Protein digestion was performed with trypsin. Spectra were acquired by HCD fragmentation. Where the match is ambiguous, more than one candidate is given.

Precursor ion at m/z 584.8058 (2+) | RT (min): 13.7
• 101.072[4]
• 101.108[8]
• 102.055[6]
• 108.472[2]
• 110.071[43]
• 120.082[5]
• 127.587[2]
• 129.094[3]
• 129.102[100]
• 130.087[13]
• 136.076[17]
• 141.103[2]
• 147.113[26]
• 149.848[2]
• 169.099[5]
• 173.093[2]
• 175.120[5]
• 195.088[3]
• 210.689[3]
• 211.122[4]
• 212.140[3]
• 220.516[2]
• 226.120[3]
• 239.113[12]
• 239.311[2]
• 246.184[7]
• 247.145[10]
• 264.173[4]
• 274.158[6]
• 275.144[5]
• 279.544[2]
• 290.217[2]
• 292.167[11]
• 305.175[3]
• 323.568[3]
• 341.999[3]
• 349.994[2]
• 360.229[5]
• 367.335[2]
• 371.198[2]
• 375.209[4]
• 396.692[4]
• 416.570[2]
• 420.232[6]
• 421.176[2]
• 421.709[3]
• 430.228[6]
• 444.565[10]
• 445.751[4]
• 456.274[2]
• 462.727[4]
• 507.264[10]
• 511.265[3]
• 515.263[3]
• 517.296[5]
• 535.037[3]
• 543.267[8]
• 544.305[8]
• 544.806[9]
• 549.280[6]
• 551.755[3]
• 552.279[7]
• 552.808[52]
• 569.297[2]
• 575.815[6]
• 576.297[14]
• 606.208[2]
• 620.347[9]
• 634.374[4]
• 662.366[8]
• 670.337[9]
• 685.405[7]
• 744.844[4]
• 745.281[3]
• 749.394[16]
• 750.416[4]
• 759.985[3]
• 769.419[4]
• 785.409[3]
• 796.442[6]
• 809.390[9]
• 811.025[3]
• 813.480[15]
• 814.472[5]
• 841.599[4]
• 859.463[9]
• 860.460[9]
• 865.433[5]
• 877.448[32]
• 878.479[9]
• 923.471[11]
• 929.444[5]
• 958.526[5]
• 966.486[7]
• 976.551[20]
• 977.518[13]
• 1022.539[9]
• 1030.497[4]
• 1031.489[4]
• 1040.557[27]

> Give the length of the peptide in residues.
It has 9 residues.

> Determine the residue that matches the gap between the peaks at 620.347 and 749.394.
The step is 129.047; glutamate (E) has residue mass 129.043 and matches it.

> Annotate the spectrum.
- y1 +K, 147.11
- y2 +V, 246.18
- y3 +N, 360.23
- y4 +M[+15.9949], 507.26
- y5 +L, 620.35
- y6 +E, 749.39
- y7 +Q, 877.45
- b2 +KY, 292.17
- b3 +Q, 420.23
- b4 +E, 549.28
- b5 +L, 662.37
- b6 +M[+15.9949], 809.39
- y1-H2O, 129.10
- y1-NH3, 130.09
- y7-H2O(2+), 430.23
- b2-H2O, 274.16
- b2-NH3, 275.14
- b6-NH3(2+), 396.69
- a1, 101.11
- a2, 264.17
- precursor-CH4SO(2+), 552.81
- precursor-H2O(2+), 575.82
- precursor-NH3(2+), 576.30
- int QEL, 371.20
- int YQE, 421.18
- immonium Q, 101.07
- immonium E, 102.06
- immonium Y, 136.08

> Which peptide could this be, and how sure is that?
KYQELM[+15.9949]NVK [secure]

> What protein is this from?
Keratin, type II cytoskeletal 80 (KRT80, Q6KB66), residues 365 to 373.